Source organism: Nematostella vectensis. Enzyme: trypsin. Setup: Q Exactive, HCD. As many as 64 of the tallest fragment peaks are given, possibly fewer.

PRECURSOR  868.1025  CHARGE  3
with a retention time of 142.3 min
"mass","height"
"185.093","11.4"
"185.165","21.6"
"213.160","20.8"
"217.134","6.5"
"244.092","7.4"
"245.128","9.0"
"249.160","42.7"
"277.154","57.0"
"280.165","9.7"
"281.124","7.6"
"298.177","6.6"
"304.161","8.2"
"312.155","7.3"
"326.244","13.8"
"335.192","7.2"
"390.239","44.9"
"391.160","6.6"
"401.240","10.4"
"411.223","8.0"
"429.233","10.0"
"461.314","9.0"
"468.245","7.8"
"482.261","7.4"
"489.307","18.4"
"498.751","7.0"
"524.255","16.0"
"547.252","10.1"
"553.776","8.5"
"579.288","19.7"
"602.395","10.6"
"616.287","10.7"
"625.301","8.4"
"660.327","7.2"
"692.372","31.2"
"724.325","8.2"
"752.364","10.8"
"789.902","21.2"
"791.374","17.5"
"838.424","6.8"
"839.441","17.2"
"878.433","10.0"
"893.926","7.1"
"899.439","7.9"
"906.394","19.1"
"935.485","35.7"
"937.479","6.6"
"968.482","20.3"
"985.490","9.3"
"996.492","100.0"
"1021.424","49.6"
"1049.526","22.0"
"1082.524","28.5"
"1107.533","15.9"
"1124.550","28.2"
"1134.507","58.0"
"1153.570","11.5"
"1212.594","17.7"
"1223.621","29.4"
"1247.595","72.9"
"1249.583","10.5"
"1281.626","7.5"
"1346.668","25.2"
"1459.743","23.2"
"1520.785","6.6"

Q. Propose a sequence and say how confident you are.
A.
  HVDNILFENPSIVQPFLDYWR (confidence 90%)

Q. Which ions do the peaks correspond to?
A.
899.439,y6
996.492,y7
498.751,y7²⁺
1124.550,y8
1223.621,y9
1520.785,y12
579.288,b5
692.372,b6
839.441,b7
968.482,b8
1082.524,b9
1107.533,y8-NH3
553.776,y8-H2O²⁺
1249.583,b11-NH3
625.301,b11-NH3²⁺
280.165,internal PSI-H2O
298.177,internal PSI
391.160,internal FEN

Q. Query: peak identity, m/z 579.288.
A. That's b5 at m/z 579.288, in other words the first 5 residues (HVDNI), charge 1+.

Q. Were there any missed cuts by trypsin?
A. The peptide contains none.